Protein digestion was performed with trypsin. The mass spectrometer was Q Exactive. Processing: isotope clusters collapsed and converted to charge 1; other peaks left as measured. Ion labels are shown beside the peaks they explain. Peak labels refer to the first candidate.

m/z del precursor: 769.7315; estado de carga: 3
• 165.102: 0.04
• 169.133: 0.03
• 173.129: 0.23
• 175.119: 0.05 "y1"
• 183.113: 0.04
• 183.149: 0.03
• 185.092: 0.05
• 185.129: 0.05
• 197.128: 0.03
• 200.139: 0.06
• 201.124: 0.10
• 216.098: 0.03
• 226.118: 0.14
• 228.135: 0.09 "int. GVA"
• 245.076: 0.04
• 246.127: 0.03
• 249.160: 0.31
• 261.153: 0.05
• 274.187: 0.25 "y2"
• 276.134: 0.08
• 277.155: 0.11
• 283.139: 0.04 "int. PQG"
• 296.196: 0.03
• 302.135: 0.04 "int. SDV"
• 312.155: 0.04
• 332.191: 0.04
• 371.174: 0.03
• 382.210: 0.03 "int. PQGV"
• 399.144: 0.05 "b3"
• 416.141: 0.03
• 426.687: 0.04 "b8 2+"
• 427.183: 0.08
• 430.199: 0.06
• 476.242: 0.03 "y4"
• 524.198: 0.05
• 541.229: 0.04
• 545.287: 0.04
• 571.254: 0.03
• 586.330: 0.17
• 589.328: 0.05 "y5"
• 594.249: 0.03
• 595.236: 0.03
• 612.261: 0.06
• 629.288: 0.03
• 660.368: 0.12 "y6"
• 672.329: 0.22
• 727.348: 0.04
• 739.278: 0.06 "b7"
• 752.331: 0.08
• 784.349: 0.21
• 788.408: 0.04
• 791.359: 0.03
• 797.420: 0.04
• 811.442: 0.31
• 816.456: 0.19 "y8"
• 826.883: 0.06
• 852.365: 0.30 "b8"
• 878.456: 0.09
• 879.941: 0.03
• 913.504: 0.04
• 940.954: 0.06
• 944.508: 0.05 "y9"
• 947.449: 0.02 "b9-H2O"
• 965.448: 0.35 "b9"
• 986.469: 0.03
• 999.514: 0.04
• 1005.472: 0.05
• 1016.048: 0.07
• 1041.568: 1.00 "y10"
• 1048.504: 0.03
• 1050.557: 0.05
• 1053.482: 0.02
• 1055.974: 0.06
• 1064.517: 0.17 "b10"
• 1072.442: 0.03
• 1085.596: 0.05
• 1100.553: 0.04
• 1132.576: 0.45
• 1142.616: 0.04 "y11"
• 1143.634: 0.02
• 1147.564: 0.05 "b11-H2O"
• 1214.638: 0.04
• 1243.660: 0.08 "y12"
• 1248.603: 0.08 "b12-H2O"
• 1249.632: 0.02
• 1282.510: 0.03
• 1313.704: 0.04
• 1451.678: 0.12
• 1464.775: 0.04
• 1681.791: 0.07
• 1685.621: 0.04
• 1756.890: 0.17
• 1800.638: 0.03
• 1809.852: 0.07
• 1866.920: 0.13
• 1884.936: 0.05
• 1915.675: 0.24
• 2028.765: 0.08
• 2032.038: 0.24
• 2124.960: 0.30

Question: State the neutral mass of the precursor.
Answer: 2306.173 Da, obtained as 3 × (m/z − 1.00728).

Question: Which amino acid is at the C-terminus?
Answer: Arginine, R.

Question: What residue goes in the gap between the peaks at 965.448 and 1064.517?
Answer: That is a gap of 99.069, so it matches valine (V) (residue mass 99.068).

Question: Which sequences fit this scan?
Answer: TC[Carbamidomethyl]HPDGAILVTTPQGVAISDVR (99%)

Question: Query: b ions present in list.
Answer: b3, b7, b8, b9 and b10.